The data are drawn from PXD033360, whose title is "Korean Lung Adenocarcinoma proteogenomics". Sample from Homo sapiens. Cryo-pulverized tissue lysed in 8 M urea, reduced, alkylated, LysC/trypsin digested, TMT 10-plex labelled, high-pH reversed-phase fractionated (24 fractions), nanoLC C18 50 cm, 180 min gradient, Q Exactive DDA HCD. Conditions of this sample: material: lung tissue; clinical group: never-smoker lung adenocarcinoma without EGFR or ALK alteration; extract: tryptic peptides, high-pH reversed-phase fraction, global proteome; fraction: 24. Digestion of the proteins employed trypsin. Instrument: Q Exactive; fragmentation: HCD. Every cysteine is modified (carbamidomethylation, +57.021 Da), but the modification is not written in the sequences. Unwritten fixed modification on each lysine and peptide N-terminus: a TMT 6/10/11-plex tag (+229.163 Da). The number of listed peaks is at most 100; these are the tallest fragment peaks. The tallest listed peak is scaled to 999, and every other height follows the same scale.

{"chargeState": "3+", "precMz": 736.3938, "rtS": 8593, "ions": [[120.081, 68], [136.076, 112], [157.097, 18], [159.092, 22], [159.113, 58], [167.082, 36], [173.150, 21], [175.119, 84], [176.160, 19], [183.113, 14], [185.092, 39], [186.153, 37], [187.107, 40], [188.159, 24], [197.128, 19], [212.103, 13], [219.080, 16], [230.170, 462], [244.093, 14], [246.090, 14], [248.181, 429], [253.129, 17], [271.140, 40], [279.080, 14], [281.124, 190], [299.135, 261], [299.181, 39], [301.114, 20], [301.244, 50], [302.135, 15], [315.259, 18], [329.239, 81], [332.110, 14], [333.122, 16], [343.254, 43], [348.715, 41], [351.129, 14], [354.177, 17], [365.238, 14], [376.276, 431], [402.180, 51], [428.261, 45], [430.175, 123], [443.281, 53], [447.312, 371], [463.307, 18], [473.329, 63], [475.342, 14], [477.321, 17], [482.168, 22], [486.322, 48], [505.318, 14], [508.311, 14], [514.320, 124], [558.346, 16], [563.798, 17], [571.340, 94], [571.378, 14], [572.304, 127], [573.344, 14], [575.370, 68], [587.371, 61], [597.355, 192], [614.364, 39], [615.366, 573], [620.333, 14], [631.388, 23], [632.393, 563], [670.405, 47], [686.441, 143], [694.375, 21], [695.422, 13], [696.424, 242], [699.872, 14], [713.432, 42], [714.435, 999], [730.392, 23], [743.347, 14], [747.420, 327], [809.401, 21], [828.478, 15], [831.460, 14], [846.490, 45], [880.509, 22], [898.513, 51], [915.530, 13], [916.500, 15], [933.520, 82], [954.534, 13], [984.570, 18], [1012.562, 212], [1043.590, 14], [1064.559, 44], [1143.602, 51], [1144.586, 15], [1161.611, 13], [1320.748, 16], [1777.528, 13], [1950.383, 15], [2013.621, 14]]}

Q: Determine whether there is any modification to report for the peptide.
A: Yes, this peptide has deamidation on N13.

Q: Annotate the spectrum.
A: y1+ = 376.276, y2+ = 447.312, y3+ = 575.370, y4+ = 632.393, y5+ = 747.420, y6+ = 846.490, y7+ = 933.520, y8+ = 1064.559, b1+ = 329.239, b2+ = 443.281, b3+ = 514.320, b4+ = 615.366, b5+ = 714.435, b7+ = 898.513, b8+ = 1012.562, b9+ = 1143.602, y3-NH3+ = 558.346, y7-NH3+ = 916.500, b4-H2O+ = 597.355, b5-H2O+ = 696.424, b7-H2O+ = 880.509, a1+ = 301.244, a3+ = 486.322, a4+ = 587.371, a5+ = 686.441, a8+ = 984.570, prec-H2O+++ = 730.392, int. PS-CO = 157.097, int. SV-CO = 159.113, int. PS-H2O = 167.082, int. PS = 185.092, int. SV = 187.107, int. VP = 197.128, int. MS = 219.080, int. NM = 246.090, int. PSN-H2O = 281.124, int. PSN = 299.135, int. N(deam)GQ = 301.114, int. SVN(deam) = 302.135, int. SNM = 333.122, int. PSNM = 430.175, tag ion = 230.170

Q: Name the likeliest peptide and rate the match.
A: VNATVPSNMMSVN(deam)GQAK [99%]

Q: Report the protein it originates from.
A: Golgi resident protein GCP60 (ACBD3, Q9H3P7), residues 323 to 339.

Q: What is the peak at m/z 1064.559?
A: The ion y8+ gives the peak at m/z 1064.559; it corresponds to the last 8 residues (MSVNGQAK), charge 1+.

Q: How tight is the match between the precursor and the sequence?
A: The calculated m/z is 736.3903, so the error is +4.7 ppm.

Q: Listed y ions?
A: y1, y2, y3, y4, y5, y6, y7 and y8.